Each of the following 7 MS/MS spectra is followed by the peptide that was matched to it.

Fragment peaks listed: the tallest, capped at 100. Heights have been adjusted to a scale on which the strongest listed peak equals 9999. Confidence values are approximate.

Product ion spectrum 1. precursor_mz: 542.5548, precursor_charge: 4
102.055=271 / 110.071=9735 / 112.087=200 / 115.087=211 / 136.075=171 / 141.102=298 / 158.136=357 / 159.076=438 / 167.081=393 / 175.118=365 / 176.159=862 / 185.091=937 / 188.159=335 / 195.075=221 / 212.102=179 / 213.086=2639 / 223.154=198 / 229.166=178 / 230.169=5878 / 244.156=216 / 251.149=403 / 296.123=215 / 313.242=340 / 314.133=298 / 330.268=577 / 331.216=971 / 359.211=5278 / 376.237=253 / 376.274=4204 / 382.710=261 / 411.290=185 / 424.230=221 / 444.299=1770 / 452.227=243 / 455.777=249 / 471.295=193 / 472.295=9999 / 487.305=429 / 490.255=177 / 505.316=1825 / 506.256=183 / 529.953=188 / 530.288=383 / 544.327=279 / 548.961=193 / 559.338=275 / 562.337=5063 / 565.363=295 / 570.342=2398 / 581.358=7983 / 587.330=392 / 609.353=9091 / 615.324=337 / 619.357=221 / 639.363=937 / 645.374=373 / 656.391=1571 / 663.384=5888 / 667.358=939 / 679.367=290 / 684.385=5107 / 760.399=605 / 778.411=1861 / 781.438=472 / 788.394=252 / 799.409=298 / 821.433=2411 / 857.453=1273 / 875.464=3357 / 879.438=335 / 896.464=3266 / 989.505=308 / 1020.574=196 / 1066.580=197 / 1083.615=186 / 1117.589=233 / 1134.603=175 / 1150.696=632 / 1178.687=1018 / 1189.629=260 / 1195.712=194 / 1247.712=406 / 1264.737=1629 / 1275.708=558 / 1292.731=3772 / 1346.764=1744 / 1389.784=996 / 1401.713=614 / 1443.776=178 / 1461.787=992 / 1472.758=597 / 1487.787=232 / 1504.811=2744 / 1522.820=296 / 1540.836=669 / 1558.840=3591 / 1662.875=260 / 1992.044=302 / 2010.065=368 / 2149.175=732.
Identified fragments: E immonium at 102.055; H immonium at 110.071; int TG at 159.076; int PD-CO at 185.091; int NP at 212.102; int PD at 213.086; int LH-CO at 223.154; tag ion at 230.169; y2-H2O 2+ at 244.156; int LH at 251.149; int PDT-H2O at 296.123; int PDT at 314.133; a1 at 331.216; b1 at 359.211; y1 at 376.274; a2 at 444.299; b2 at 472.295; y2-H2O at 487.305; y2 at 505.316; y3-H2O at 544.327; y3 at 562.337; int PDK[TMT6plex] at 570.342; a3 at 581.358; int DK[TMT6plex]N at 587.330; b3 at 609.353; y4-H2O at 645.374; y4 at 663.384; int PDK[TMT6plex]N at 684.385; y5-H2O at 760.399; y5 at 778.411; int PDK[TMT6plex]NP at 781.438; b5 at 821.433; y6-H2O at 857.453; y6 at 875.464; b12 2+ at 896.464; y7 at 989.505; a6 at 1150.696; b6 at 1178.687; a7 at 1264.737; b7-NH3 at 1275.708; b7 at 1292.731; y8 at 1346.764; b8 at 1389.784; y9-H2O at 1443.776; y9 at 1461.787; b9-NH3 at 1487.787; b9 at 1504.811; y10-H2O at 1540.836; y10 at 1558.840; b11 at 1662.875
Top candidate: [TMT6plex]-ELHPDK[TMT6plex]NPDTGEK[TMT6plex]
ID confidence: 99%
Mass error: +0.5 ppm
Taxon: Nematostella vectensis
Precursor neutral mass: 2166.190 Da
Residues the ladder does not order: none

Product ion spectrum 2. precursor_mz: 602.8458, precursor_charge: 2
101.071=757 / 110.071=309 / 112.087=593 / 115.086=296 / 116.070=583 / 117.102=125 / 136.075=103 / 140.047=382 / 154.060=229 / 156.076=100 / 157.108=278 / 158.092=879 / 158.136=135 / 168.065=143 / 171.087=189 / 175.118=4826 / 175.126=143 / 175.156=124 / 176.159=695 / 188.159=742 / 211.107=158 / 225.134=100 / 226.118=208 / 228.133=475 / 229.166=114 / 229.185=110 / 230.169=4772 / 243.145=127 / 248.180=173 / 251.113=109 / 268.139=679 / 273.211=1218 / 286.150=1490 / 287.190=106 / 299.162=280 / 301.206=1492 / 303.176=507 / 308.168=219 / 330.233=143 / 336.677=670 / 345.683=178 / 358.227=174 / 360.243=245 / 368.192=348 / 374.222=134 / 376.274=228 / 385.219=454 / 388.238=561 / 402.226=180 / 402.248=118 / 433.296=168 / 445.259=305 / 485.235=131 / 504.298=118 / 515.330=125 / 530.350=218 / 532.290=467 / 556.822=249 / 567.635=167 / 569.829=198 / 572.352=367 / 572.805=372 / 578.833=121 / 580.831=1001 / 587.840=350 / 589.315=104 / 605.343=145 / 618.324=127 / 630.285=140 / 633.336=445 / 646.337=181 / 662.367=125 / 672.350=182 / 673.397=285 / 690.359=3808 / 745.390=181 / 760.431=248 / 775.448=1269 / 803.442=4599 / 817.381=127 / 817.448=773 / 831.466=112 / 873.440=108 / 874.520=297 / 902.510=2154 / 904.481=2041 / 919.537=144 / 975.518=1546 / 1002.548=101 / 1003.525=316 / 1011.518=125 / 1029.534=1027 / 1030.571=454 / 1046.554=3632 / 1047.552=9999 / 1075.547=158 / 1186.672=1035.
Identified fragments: Q immonium at 101.071; R-NH3 immonium at 112.087; y1-H2O at 157.108; y1-NH3 at 158.092; y1 at 175.118; int VQ at 228.133; tag ion at 230.169; a1 at 273.211; y2-NH3 at 286.150; b1 at 301.206; y2 at 303.176; a2 at 360.243; y3-NH3 at 385.219; b2 at 388.238; y3 at 402.248; b3 at 445.259; a4 at 504.298; y4 at 515.330; b4 at 532.290; y5 at 572.352; a5 at 605.343; b5 at 633.336; a6 at 662.367; b6-H2O at 672.350; y6 at 673.397; b6 at 690.359; y7 at 760.431; a7 at 775.448; b7 at 803.442; y8 at 817.448; a8 at 874.520; b8 at 902.510; y9 at 904.481; b9 at 1030.571
Top candidate: [TMT6plex]-ASGSTGLVQR
ID confidence: 99%
Mass error: -0.3 ppm
Precursor neutral mass: 1203.677 Da
Residues the ladder does not order: none

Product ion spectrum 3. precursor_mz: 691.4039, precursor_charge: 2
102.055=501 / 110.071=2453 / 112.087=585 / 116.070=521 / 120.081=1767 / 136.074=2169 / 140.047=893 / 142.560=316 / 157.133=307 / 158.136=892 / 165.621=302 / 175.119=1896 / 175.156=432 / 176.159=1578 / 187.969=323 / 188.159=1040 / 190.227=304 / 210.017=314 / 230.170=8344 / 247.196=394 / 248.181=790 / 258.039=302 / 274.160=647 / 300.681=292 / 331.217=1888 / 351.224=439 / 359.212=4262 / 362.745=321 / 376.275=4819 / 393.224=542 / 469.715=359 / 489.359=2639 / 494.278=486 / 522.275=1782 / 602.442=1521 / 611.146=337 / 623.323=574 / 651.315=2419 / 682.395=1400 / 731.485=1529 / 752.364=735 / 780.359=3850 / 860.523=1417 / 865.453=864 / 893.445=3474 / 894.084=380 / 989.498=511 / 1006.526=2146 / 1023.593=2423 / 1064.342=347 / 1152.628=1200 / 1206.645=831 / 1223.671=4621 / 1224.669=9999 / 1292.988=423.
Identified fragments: E immonium at 102.055; Y immonium at 136.074; tag ion at 230.170; a1 at 331.217; b1 at 359.212; y1 at 376.275; y2 at 489.359; a2 at 494.278; b2 at 522.275; y3 at 602.442; a3 at 623.323; b3 at 651.315; prec-H2O 2+ at 682.395; y4 at 731.485; a4 at 752.364; b4 at 780.359; y5 at 860.523; a5 at 865.453; b5 at 893.445; b6 at 1006.526; y6 at 1023.593
Top candidate: [TMT6plex]-EYEELLK[TMT6plex]
ID confidence: 99%
Mass error: +1.9 ppm
Precursor neutral mass: 1380.793 Da
Residues the ladder does not order: none

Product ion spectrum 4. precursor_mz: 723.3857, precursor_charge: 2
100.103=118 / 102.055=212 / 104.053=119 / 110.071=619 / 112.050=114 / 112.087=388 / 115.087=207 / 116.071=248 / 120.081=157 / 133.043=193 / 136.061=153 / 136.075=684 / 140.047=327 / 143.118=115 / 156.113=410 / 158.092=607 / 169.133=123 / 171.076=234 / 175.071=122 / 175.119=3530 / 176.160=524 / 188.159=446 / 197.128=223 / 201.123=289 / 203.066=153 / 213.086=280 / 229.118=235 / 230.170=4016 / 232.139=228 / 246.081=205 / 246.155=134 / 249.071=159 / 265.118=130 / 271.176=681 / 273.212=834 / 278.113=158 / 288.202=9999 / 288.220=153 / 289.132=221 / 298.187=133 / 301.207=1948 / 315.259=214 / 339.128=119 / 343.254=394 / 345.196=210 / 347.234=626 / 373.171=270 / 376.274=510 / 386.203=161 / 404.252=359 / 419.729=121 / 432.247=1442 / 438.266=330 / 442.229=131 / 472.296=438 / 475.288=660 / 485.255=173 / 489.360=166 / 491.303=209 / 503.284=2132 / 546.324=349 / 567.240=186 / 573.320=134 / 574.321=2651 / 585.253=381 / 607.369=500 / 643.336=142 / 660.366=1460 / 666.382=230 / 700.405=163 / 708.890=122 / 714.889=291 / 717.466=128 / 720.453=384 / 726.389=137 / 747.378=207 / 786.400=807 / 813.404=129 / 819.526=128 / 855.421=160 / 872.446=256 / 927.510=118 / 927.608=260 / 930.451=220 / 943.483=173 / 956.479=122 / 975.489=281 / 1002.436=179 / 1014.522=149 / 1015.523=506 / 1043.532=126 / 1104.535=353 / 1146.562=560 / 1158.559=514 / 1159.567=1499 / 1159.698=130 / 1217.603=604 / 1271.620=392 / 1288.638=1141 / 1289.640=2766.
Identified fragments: M immonium at 104.053; R-NH3 immonium at 112.087; y1-NH3 at 158.092; int DS-CO at 175.071; y1 at 175.119; int LD-CO at 201.123; int DS at 203.066; int PD at 213.086; int LD at 229.118; tag ion at 230.170; y2-NH3 at 271.176; a1 at 273.212; y2 at 288.202; b1 at 301.207; int DSGL at 373.171; y3-NH3 at 386.203; a2 at 404.252; b2 at 432.247; a3 at 475.288; b3 at 503.284; a4 at 546.324; b4 at 574.321; int PDSGLD at 585.253; y6-NH3 at 643.336; y6 at 660.366; b6 at 786.400; b7-H2O at 855.421; y8 at 872.446; b8 at 930.451; y9 at 943.483; y10 at 1014.522; b9 at 1043.532; b10 at 1158.559
Top candidate: [TMT6plex]-AMAAPDSGLDIR
ID confidence: 99%
Mass error: +1.5 ppm
Taxon: Nematostella vectensis
Precursor neutral mass: 1444.757 Da
Residues the ladder does not order: P5-D6, S7-G8

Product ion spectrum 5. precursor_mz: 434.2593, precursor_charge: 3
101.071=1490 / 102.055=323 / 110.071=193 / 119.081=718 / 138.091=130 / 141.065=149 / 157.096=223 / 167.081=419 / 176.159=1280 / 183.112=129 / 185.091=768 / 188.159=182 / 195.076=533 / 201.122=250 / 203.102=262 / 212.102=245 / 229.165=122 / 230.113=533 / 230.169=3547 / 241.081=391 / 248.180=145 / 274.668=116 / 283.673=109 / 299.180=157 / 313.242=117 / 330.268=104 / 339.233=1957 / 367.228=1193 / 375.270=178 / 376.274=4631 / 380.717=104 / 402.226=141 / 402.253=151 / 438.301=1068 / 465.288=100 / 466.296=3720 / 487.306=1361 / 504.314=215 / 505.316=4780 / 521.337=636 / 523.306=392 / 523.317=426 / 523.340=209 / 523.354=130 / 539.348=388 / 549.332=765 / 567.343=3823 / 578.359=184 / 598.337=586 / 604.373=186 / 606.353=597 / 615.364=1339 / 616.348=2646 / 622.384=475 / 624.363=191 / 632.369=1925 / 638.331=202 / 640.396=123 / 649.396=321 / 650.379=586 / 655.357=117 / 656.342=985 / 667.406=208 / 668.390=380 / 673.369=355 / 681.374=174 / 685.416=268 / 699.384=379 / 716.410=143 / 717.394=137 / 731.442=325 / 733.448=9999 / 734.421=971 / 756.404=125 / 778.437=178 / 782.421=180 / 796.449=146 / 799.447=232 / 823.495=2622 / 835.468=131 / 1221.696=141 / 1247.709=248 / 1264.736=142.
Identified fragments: Q immonium at 101.071; E immonium at 102.055; H immonium at 110.071; int VT-H2O at 183.112; int TT-H2O at 185.091; int VT at 201.122; int TT at 203.102; int TQ-H2O at 212.102; int TQ at 230.113; tag ion at 230.169; a1 at 339.233; b1 at 367.228; y1 at 376.274; a2 at 438.301; b2 at 466.296; y2-H2O at 487.306; y2 at 505.316; a3 at 539.348; b3-H2O at 549.332; b3 at 567.343; y3-H2O at 615.364; y3-NH3 at 616.348; a4 at 640.396; b4-H2O at 650.379; b4 at 668.390; y4-H2O at 716.410; y4-NH3 at 717.394; y4 at 734.421; b5-H2O at 778.437; b5 at 796.449; y5 at 835.468
Top candidate: [TMT6plex]-HVTTQEK[TMT6plex]
ID confidence: 99%
Mass error: +0.6 ppm
Taxon: Nematostella vectensis
Precursor neutral mass: 1299.756 Da
Residues the ladder does not order: none

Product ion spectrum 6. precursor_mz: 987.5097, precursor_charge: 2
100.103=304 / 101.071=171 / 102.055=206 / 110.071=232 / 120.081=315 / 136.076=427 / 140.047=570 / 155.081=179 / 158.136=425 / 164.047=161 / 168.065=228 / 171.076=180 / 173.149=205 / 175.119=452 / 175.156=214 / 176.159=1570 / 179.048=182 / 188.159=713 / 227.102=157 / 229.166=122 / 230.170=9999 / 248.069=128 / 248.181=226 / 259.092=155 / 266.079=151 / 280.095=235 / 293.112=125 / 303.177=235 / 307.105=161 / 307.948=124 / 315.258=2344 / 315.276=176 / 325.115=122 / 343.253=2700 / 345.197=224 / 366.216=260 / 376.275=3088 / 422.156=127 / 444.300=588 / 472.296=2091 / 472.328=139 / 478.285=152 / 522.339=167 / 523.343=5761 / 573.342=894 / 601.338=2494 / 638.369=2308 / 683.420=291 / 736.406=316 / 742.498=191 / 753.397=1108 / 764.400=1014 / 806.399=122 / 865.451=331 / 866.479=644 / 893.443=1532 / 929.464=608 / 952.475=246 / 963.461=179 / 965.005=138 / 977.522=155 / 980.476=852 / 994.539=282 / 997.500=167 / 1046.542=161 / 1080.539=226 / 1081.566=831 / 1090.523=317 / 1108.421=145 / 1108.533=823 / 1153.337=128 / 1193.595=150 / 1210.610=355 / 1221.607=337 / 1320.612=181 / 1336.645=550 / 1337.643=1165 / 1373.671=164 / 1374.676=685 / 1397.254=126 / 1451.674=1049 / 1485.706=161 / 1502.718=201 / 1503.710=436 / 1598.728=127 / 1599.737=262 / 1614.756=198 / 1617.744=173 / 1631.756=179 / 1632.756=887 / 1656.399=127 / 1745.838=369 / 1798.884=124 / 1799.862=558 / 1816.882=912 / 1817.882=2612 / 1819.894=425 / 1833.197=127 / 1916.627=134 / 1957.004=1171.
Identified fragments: Q immonium at 101.071; E immonium at 102.055; F immonium at 120.081; Y immonium at 136.076; tag ion at 230.170; int EE at 259.092; int EY at 293.112; a1 at 315.258; b1 at 343.253; y1 at 376.275; int EEY at 422.156; a2 at 444.300; b2 at 472.296; y2 at 523.343; a3 at 573.342; b3 at 601.338; y3 at 638.369; a4 at 736.406; y4 at 753.397; b4 at 764.400; a5 at 865.451; y5 at 866.479; b5 at 893.443; a6 at 952.475; b6 at 980.476; y6 at 994.539; a7 at 1080.539; y7 at 1081.566; b7-H2O at 1090.523; b7 at 1108.533; y8-NH3 at 1193.595; y8 at 1210.610; b8 at 1221.607; b9 at 1336.645; y9 at 1373.671; b10 at 1451.674; y10 at 1502.718; b11 at 1598.728; y11 at 1631.756
Top candidate: [TMT6plex]-IEEYESQIDDFK[TMT6plex]
ID confidence: 99%
Mass error: +0.7 ppm
Taxon: Nematostella vectensis
Precursor neutral mass: 1973.005 Da
Residues the ladder does not order: none

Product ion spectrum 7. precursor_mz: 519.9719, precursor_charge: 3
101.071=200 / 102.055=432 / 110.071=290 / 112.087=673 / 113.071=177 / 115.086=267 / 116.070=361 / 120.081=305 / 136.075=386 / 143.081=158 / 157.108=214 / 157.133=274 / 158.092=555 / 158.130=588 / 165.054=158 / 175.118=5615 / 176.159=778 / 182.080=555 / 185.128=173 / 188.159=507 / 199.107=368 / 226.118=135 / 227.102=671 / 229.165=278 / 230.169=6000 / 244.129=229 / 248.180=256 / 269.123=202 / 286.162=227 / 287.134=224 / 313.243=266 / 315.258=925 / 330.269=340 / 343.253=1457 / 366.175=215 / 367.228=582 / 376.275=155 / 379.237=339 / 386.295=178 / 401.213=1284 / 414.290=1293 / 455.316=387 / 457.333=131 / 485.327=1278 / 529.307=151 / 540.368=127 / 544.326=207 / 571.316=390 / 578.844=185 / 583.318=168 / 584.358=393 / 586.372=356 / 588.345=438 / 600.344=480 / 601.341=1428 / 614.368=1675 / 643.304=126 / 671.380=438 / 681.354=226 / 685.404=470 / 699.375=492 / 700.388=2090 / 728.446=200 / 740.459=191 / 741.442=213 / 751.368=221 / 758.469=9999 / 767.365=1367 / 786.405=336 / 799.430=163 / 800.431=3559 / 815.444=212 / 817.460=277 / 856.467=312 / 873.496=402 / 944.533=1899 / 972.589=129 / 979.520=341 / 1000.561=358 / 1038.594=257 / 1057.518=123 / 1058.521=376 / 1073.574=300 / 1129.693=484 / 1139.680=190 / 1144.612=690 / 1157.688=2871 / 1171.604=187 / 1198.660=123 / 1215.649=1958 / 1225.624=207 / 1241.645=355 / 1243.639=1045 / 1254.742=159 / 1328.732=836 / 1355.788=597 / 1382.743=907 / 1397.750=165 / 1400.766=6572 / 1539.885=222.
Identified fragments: E immonium at 102.055; R-NH3 immonium at 112.087; int AA-CO at 115.086; int AA at 143.081; y1-H2O at 157.108; y1-NH3 at 158.092; y1 at 175.118; int PE-CO at 199.107; int PE at 227.102; tag ion at 230.169; y2-NH3 at 287.134; a1 at 315.258; b1 at 343.253; a2 at 386.295; y3 at 401.213; b2 at 414.290; int K[TMT6plex]P at 455.316; a3 at 457.333; b3 at 485.327; int ADK[TMT6plex] at 544.326; int K[TMT6plex]PE at 584.358; a4 at 586.372; b4 at 614.368; b5 at 685.404; y4-H2O at 740.459; y4-NH3 at 741.442; y4 at 758.469; b6 at 800.431; y5-NH3 at 856.467; y5 at 873.496; y6 at 944.533; y7 at 1073.574; a7 at 1129.693; b7-H2O at 1139.680; y8 at 1144.612; b7 at 1157.688; y9 at 1215.649; b8 at 1254.742
Top candidate: [TMT6plex]-LAAEADK[TMT6plex]PER
ID confidence: 99%
Mass error: +0.7 ppm
Taxon: Nematostella vectensis
Precursor neutral mass: 1556.894 Da
Residues the ladder does not order: none

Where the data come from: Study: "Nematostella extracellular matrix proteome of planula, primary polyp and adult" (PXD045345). Species of origin: Nematostella vectensis. Mesoglea decellularized with N-lauryl-sarcosinate and water washes; proteins solubilized in 1 M DTT at 90 °C, TCA precipitated, SP3 trypsin digestion, TMT10plex labelling pooled as TMT9plex, offline high pH RP fractionation, LC-MS/MS on Q Exactive. The protein sample was treated with trypsin for digestion. MS/MS acquired on Q Exactive.